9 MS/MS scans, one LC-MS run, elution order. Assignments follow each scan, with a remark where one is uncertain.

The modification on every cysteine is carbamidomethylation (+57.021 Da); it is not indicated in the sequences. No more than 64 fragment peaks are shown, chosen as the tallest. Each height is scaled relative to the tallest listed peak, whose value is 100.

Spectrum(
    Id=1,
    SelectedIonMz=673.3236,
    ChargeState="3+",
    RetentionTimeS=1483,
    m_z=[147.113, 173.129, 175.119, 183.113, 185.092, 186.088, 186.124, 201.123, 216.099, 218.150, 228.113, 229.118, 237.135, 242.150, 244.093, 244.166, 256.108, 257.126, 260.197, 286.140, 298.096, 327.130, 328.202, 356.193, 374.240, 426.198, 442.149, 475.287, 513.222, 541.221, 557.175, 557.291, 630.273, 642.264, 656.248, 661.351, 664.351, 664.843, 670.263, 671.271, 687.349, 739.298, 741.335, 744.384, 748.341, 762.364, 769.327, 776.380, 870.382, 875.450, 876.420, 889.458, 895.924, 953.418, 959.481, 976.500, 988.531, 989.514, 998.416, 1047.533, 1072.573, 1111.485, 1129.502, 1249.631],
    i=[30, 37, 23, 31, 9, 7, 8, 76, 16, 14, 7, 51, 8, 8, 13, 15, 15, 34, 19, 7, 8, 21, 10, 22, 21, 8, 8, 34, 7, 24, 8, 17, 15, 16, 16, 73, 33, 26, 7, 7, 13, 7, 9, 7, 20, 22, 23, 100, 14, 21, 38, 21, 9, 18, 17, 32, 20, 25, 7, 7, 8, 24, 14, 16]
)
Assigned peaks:
147.113  y1
201.123  a2
216.099  internal TN
229.118  b2
237.135  internal HV
260.197  y2
286.140  b3
298.096  internal CH
374.240  y3
442.149  internal GSCH
475.287  y4
642.264  a6
661.351  y6
670.263  b6
741.335  a7
769.327  b7
776.380  y7
870.382  b8
889.458  y8
953.418  b9-H2O
959.481  y9-NH3
976.500  y9
1047.533  y10
1111.485  b11-H2O
1129.502  b11
1249.631  y12
Sequences that fit:
  LDGSCHVTTASLDGETNLK (confidence 99%)

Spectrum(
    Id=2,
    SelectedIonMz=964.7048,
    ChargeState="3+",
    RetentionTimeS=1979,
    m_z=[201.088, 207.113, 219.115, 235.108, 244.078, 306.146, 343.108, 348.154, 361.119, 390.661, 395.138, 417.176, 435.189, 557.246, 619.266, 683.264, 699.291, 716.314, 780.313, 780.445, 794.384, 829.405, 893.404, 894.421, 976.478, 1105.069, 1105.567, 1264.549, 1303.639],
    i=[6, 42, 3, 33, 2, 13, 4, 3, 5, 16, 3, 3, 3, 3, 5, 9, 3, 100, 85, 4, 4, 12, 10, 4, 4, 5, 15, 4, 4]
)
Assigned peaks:
201.088  internal AE
207.113  a2
219.115  internal FA
235.108  b2
306.146  b3
343.108  internal AEC-H2O
348.154  internal FAE
361.119  internal AEC
390.661  y7(2+)
395.138  internal CAY
417.176  b4-H2O
435.189  b4
619.266  y6-CH4SO
683.264  y6
716.314  y7-CH4SO
780.313  y7
829.405  y8-CH4SO
893.404  y8
976.478  y9-CH4SO
Sequences that fit:
  SFAECAYGDCCKDCQFLPGGSM(ox)CR (confidence 90%)

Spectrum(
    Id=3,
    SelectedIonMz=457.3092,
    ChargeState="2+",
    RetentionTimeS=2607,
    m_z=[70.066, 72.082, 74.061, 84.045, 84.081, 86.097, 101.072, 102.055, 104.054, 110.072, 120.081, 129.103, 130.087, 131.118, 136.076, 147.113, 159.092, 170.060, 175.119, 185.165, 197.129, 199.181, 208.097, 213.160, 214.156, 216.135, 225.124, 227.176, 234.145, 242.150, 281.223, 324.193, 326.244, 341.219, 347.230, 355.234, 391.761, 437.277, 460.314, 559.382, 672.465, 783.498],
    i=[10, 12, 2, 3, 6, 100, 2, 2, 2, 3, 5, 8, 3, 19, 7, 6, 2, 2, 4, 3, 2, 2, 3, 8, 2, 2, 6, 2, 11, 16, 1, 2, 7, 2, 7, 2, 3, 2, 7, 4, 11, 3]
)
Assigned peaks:
72.082  immonium V
84.045  immonium Q-NH3
84.081  immonium K-NH3
86.097  immonium L/I
101.072  immonium Q
129.103  y1-H2O
130.087  y1-NH3
147.113  y1
185.165  internal LV-CO
199.181  internal LL-CO
213.160  internal LV
214.156  a2
216.135  y2-H2O
225.124  b2-NH3
227.176  internal LL
234.145  y2
242.150  b2
326.244  internal LVL
341.219  internal QLV
347.230  y3
355.234  b3
391.761  y7-H2O(2+)
437.277  b4-NH3
460.314  y4
559.382  y5
672.465  y6
783.498  y7-NH3
Sequences that fit:
  LQLVLLSK (confidence 99%)

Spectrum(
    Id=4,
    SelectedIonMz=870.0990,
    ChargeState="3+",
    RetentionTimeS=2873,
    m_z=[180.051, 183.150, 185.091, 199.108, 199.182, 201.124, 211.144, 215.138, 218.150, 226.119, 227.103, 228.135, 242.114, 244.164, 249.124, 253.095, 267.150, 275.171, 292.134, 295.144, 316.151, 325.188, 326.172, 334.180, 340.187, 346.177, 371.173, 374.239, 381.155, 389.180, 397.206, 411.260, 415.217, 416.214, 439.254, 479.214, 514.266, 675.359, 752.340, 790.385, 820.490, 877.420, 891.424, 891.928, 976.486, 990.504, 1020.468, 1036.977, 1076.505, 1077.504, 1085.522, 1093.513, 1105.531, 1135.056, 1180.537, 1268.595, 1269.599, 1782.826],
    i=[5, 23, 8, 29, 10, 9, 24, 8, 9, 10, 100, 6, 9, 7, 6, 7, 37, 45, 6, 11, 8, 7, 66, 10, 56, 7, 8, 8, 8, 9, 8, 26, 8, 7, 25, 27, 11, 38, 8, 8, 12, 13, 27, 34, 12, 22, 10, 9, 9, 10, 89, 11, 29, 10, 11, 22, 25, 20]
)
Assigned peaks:
183.150  a2
211.144  b2
242.114  internal PGS
316.151  internal DLS
326.172  internal PEV
340.187  b3
389.180  internal PGSF
411.260  a4
439.254  b4
479.214  internal YDLS
675.359  y6
790.385  y7
877.420  y8
891.424  y16(2+)
891.928  y16(2+) isotope
990.504  y9
1036.977  y19(2+)
1076.505  y20-H2O(2+)
1085.522  y20(2+)
1105.531  y10
1135.056  y21(2+)
1268.595  y11
1269.599  y11 isotope
Sequences that fit:
  IPEVPGSFPSSNKYDLSDMNAIAR (confidence 90%)

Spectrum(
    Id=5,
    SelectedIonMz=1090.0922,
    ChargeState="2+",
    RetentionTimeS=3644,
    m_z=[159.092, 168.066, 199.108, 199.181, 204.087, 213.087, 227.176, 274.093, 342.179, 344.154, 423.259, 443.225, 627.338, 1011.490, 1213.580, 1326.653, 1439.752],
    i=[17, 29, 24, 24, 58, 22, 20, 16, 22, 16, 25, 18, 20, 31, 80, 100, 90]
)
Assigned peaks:
199.181  a2
227.176  b2
342.179  internal GANV
423.259  y3
1011.490  y9
1213.580  y11
1326.653  y12
1439.752  y13
Sequences that fit:
  ILATGANVILTTGGIDDMYLK (confidence 90%)

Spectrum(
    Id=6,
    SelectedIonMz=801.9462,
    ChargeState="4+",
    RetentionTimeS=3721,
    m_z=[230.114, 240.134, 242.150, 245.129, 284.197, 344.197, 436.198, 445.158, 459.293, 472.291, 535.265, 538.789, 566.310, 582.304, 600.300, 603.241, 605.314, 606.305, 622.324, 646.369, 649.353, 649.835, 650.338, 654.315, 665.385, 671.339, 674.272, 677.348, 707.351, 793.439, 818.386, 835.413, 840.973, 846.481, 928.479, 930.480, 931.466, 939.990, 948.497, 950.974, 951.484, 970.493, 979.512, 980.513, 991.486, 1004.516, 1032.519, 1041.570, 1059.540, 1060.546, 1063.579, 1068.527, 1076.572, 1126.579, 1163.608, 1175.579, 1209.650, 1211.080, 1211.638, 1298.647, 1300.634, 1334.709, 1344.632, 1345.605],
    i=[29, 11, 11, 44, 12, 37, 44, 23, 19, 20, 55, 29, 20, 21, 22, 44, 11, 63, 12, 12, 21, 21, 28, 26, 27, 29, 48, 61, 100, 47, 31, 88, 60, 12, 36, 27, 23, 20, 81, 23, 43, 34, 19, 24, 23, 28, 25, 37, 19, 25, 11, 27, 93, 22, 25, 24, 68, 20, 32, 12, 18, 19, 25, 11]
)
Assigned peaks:
459.293  y4
649.353  a5
649.835  b11(2+)
650.338  b11(2+) isotope
677.348  b5
840.973  y15(2+)
928.479  b8
1041.570  b9
1209.650  y11
1298.647  b11
Sequences that fit:
  LREFMPPGLQELIPFVKPAPIDQEPSKK (confidence 90%)
Likely also present: ISGNLDAPEGGFDAILQTAVCTR (3+), giving y3 436.198, y4 535.265, b6 600.300, y5 606.305, b7 671.339, y6 707.351, y7 835.413, y8 948.497

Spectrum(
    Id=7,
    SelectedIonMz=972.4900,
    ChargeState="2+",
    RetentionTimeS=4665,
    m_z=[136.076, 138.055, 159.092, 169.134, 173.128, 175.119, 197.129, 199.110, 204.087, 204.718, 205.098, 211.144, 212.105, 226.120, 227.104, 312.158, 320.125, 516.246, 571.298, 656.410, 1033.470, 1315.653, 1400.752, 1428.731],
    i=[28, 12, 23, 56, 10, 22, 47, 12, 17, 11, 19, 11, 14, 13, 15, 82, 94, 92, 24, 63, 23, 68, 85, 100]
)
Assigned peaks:
159.092  immonium W
169.134  internal PV-CO
197.129  internal PV
205.098  y1
211.144  internal LP
312.158  internal PVD
320.125  y2
516.246  y4
571.298  b4
1315.653  b11
1428.731  b12
Sequences that fit:
  RLWDVSCDLLGLPVDW (confidence 90%)

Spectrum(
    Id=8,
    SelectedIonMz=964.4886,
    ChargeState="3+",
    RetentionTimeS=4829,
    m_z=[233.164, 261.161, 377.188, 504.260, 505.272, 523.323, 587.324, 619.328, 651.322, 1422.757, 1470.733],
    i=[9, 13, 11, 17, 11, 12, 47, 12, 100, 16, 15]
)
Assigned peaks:
233.164  a2
261.161  b2
377.188  y3-CH4SO
504.260  b4
587.324  y5-CH4SO
651.322  y5
Sequences that fit:
  FLWGIMTPLATAFGTSSSSATLPLM(ox)M(ox)K (confidence 60%)
  something unlisted (confidence 40%)

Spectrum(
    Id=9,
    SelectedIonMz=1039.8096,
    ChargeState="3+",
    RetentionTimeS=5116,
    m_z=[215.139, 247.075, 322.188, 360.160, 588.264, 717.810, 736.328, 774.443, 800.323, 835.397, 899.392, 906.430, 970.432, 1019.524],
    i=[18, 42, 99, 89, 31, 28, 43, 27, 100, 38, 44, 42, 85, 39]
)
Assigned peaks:
215.139  internal TI
247.075  b2
322.188  y2
360.160  b3
588.264  b5
736.328  y6-CH4SO
800.323  y6
835.397  y7-CH4SO
899.392  y7
906.430  y8-CH4SO
970.432  y8
Sequences that fit:
  MDLIDLEDETIDAEVMNSLAVTM(ox)DDFR (confidence 90%)

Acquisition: The origin of the sample is Mus musculus. For digestion, trypsin was used. Instrument = Q Exactive.